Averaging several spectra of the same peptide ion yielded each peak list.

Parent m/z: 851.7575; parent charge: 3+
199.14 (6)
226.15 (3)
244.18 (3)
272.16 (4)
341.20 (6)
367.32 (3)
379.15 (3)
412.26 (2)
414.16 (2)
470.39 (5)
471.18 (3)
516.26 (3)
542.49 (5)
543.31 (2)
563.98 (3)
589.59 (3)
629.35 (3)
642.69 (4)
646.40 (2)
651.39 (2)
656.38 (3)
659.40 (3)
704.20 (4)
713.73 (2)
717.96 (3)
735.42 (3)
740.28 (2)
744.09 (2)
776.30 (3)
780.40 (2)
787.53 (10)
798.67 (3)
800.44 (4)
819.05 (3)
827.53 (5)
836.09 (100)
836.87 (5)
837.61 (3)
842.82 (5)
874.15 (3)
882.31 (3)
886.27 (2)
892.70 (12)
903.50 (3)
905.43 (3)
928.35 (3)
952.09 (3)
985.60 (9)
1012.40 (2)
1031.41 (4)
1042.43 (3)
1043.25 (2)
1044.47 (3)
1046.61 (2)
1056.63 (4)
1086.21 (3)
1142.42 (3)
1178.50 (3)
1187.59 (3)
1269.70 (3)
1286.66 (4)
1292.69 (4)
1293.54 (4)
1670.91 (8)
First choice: LLNENN[+0.9840]ALPPLANFKDESGNEPR (possible); else LLNENNALPPLAN[+0.9840]FKDESGNEPR (unlikely); else LLNEN[+0.9840]NALPPLANFKDESGNEPR (unlikely)
Protein: Phosphoethanolamine transferase EptC (eptC, P0CB39) | Protein positions: 215-237
Peak labels for the leading candidate: 199.14 a2; 272.16 y2; 341.20 b3; 470.39 b4; 516.26 y9 2+; 659.40 y6; 787.53 y14 2+; 836.09 y15 2+; 892.70 y16 2+; 903.50 y8; 985.60 y18 2+; 1031.41 y9; 1178.50 y10; 1292.69 y11; 1670.91 y15

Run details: Sample organism: Escherichia coli. Frag. method: HCD. MS2 resolution: low (0.5 m/z tolerance).